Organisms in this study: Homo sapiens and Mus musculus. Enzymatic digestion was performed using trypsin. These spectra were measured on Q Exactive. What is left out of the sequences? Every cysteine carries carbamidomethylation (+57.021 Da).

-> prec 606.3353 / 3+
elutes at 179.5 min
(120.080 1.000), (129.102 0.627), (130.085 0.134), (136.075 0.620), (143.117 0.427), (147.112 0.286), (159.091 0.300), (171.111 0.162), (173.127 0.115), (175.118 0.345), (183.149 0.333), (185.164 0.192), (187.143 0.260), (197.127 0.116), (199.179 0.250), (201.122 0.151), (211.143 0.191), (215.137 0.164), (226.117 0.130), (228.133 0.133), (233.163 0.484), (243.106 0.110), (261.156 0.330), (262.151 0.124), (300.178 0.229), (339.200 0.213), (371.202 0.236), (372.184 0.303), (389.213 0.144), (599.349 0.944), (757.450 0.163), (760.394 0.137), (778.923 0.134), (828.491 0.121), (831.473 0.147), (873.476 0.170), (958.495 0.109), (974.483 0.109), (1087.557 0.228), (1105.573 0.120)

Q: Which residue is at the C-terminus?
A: That is lysine (K).

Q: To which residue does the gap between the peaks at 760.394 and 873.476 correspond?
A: The step is 113.082; leucine or isoleucine (L/I) has residue mass 113.084 and matches it.

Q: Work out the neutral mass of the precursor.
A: Neutral mass: 1815.984 Da; formula: (m/z − 1.00728) × 3.

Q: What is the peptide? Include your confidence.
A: LFLDRDLMTLPIQNK - 99%

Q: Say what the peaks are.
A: F immonium at 120.080; y1-H2O at 129.102; y1-NH3 at 130.085; y1 at 147.112; internal-LP-CO at 183.149; internal-TL-CO at 187.143; internal-TL-H2O at 197.127; internal-LP at 211.143; internal-TL at 215.137; a2 at 233.163; internal-QN at 243.106; b2 at 261.156; y5++ at 300.178; internal-PIQ at 339.200; y3-H2O at 371.202; y3-NH3 at 372.184; y3 at 389.213; y5 at 599.349; b6 at 760.394; b13++ at 778.923; b7 at 873.476; b9-H2O at 1087.557; b9 at 1105.573

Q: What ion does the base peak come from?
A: m/z 120.080 corresponds to F immonium, i.e. the immonium ion of phenylalanine.

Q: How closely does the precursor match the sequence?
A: The deviation from the calculated m/z of 606.3378 is -4.2 ppm.

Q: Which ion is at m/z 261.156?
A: The signal at m/z 261.156 corresponds to b2, namely the first 2 residues (LF), charge 1+.